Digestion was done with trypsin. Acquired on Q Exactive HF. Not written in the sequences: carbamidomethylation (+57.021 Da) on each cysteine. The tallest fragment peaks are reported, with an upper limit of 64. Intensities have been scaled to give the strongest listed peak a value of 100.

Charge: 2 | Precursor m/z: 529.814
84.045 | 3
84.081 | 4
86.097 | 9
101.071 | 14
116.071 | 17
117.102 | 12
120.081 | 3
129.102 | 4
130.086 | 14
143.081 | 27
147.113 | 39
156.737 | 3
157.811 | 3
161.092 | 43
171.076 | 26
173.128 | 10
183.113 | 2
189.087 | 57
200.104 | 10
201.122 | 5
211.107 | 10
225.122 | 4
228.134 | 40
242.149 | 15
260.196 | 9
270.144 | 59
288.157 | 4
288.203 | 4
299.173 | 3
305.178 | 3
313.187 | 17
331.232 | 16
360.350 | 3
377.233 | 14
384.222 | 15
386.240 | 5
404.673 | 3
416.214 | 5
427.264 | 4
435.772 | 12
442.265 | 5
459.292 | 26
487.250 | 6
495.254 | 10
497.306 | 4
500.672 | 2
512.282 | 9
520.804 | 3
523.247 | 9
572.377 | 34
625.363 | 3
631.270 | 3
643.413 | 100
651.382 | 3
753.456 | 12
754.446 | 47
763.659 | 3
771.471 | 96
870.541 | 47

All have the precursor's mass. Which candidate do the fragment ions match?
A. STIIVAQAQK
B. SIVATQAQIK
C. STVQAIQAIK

The answer is STVQAIQAIK, option C. Number of matched b and y ions: 4 for A, 4 for B and 14 for C.

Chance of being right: 0.99
Assignments: {"Q-NH3 immonium": 84.045, "K-NH3 immonium": 84.081, "L/I immonium": 86.097, "Q immonium": 101.071, "y1-H2O": 129.102, "y1-NH3": 130.086, "y1": 147.113, "a2": 161.092, "b2-H2O": 171.076, "TV-CO internal": 173.128, "TV-H2O internal": 183.113, "b2": 189.087, "QA internal": 200.104, "TV internal": 201.122, "VQ internal": 228.134, "IQ internal": 242.149, "y2": 260.196, "b3-H2O": 270.144, "b3": 288.157, "VQA internal": 299.173, "QAI internal": 313.187, "y3": 331.232, "AIQA internal": 384.222, "y7²⁺": 386.240, "b4": 416.214, "y8-NH3²⁺": 427.264, "y8²⁺": 435.772, "y4-NH3": 442.265, "y4": 459.292, "b5": 487.250, "precursor-H2O²⁺": 520.804, "y5": 572.377, "y6": 643.413, "y7-NH3": 754.446, "y7": 771.471, "y8": 870.541}